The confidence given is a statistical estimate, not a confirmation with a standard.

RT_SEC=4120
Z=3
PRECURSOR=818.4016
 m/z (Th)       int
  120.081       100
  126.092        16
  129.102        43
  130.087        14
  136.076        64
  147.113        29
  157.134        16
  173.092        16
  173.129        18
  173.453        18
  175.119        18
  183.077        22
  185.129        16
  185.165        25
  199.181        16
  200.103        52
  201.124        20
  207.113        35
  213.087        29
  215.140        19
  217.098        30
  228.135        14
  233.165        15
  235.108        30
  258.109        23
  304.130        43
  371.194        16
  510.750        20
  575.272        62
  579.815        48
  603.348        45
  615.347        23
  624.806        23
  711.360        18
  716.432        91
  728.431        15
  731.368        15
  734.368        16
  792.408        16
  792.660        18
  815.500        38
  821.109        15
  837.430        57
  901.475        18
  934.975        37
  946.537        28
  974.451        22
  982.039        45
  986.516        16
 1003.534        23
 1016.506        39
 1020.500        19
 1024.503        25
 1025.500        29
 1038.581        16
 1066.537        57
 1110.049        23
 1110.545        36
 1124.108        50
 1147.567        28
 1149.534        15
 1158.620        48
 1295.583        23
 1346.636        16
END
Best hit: FSSPEEVKEFDPDMVLNAATVK
Est. probability: 90%
Also possible: none found
Modified residues: none
Chemical formula: C109H169N25O37S
Mass error: -0.1 ppm
Explained intensity: 42%
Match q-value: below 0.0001
Neutral mass: 2452.183 Da
Identified fragments: 147.113 = y1, 603.348 = y6, 716.432 = y7, 815.500 = y8, 946.537 = y9, 1158.620 = y11, 579.815 = y11^2+, 1066.537 = y19^2+, 711.360 = y19^3+, 1110.049 = y20^2+, 235.108 = b2, 1295.583 = b11, 129.102 = y1-18, 130.087 = y1-17, 201.124 = y4-17^2+, 217.098 = b2-18, 304.130 = b3-18, 207.113 = a2, 120.081 = imm(F), 1110.545 = y20^2+ 13C

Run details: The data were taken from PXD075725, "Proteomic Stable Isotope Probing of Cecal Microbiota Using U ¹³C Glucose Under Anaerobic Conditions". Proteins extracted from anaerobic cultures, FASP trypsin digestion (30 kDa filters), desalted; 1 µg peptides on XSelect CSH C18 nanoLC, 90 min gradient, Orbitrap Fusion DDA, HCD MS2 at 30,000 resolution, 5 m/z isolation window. Sample conditions: organism: mouse cecal microbiota; treatment: 100% U-13C glucose labelling; medium: deoxygenated M9 medium with 0.3 g/L sodium thioglycolate; setting: anaerobic incubation. The proteins were cleaved with trypsin. Instrument: Orbitrap Fusion Lumos; fragmentation: HCD.